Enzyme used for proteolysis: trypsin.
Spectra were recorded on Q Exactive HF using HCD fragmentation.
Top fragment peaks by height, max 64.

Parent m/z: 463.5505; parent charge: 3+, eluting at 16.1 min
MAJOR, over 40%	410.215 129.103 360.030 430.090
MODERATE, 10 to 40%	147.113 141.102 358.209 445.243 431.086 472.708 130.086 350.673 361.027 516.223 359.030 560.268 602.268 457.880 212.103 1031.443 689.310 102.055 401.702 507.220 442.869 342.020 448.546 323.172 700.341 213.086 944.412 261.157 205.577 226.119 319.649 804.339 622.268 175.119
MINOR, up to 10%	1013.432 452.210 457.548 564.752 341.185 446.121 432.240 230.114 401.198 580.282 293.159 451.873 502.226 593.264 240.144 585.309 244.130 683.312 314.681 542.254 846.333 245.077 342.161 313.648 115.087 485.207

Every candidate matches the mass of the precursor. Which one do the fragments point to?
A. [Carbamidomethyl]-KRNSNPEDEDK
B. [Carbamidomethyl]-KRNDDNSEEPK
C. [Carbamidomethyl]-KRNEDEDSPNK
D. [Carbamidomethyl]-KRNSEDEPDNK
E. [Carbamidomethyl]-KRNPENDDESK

Pick C, [Carbamidomethyl]-KRNEDEDSPNK.

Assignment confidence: 0.90
Interpreted peaks:
- y1-18, 129.103
- y1, 147.113
- y3, 358.209
- y4, 445.243
- b7^2+, 472.708
- y1-17, 130.086
- b5^2+, 350.673
- b8^2+, 516.223
- y5, 560.268
- y10^2+, 602.268
- parent-17^3+, 457.880
- b8, 1031.443
- y6, 689.310
- imm. E, 102.055
- b8-18^2+, 507.220
- b5, 700.341
- b7, 944.412
- y2, 261.157
- y7, 804.339
- b8-18, 1013.432
- parent-18^3+, 457.548
- b9^2+, 564.752
- y3-17, 341.185
- b4^2+, 293.159
- y10-18^2+, 593.264
- b4, 585.309
- y2-17, 244.130
- b5-17, 683.312
- y5-18, 542.254
- b5-17^2+, 342.161